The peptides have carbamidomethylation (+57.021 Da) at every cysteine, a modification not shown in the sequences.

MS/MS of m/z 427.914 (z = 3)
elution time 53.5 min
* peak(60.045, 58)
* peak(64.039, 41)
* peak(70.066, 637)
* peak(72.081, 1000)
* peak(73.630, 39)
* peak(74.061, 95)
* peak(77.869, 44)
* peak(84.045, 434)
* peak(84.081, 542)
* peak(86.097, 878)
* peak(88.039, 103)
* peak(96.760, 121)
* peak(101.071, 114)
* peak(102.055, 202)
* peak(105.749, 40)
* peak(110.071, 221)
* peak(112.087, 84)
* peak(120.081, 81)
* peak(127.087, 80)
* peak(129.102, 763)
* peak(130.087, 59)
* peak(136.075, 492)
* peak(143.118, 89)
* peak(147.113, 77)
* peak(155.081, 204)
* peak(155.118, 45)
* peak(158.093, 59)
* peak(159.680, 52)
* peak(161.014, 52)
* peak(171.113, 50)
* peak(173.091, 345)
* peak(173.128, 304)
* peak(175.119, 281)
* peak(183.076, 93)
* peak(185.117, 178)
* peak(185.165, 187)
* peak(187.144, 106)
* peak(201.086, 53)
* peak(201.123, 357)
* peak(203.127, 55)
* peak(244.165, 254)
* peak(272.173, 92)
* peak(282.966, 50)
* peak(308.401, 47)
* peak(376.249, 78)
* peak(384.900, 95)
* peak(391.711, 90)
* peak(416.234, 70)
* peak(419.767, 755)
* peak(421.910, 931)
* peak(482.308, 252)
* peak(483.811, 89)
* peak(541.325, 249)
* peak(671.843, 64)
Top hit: EADKSLRPLPR (near certain, 99%)
Theoretical neutral mass: 1280.7201 Da | Intensity explained: 60% | Protein match: Alanine--tRNA ligase (TRIADDRAFT_23916, B3RVT0)
Fragment annotation: y1 = 175.12, y2 = 272.17, y4 = 482.31, y6++ = 376.25, y7++ = 419.77, y8++ = 483.81, y9++ = 541.33, y10+++ = 384.90, b2 = 201.09, y1-NH3 = 158.09, b2-H2O = 183.08, b7-H2O++ = 391.71, a1 = 102.06, a2 = 173.09, precursor-H2O+++ = 421.91, int. SL-CO = 173.13, int. SL = 201.12, imm. S = 60.05, imm. P = 70.07, imm. E-H2O = 84.05, imm. K-NH3 = 84.08, imm. L/I = 86.10, imm. D = 88.04, imm. R-NH3 = 112.09

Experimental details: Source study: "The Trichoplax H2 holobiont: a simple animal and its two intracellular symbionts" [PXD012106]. Organism(s): Trichoplax sp. H2. Recorded for this sample: material: whole animals. The protease here was trypsin. Note that the data were acquired on Q Exactive with HCD fragmentation.